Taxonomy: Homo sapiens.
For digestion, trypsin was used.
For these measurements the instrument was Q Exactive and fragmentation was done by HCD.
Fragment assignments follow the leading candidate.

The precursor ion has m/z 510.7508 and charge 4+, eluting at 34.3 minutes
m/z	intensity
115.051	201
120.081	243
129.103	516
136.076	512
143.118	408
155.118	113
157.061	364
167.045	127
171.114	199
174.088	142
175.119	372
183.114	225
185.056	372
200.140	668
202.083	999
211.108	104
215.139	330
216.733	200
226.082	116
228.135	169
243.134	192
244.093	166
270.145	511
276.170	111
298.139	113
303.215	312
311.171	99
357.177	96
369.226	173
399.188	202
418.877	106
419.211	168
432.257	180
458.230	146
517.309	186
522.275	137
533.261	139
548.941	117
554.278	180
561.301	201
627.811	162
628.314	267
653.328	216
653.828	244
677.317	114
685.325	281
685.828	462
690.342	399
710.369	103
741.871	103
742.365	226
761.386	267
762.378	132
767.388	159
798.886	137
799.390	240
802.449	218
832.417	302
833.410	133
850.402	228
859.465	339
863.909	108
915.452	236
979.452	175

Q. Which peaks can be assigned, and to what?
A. imm. F 120.081, a(2) 174.088, y(1) 175.119, b(2)-NH3 185.056, b(2) 202.083, b(3)-NH3 298.139, y(2) 303.215, NLE internal 357.177, y(10)^3 418.877, y(3) 432.257, y(9)-CH4SO^2 522.275, y(9)^2 554.278, y(4) 561.301, y(10)^2 627.811, b(6)-H2O 653.328, y(11)^2 685.325, y(11)^2 isotope 685.828, y(5) 690.342, y(12)^2 741.871, y(6) 761.386, y(13)^2 798.886, y(13)^2 isotope 799.390, y(7) 832.417, y(8)-CH4SO 915.452, y(8) 979.452

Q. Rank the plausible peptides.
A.
* SNLENIDFKM[Oxidation]AAEEEKR (0.99)

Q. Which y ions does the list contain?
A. y1, y2, y3, y4, y5, y6, y7, y8, y9, y10, y11, y12 and y13.

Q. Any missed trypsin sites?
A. 2, located after K9 and K16.

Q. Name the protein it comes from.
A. Adenylosuccinate lyase (ADSL, P30566), residues 67 to 83.

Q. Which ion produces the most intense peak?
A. The annotation at m/z 202.083 is b(2), which stands for the first 2 residues (SN), charge 1+.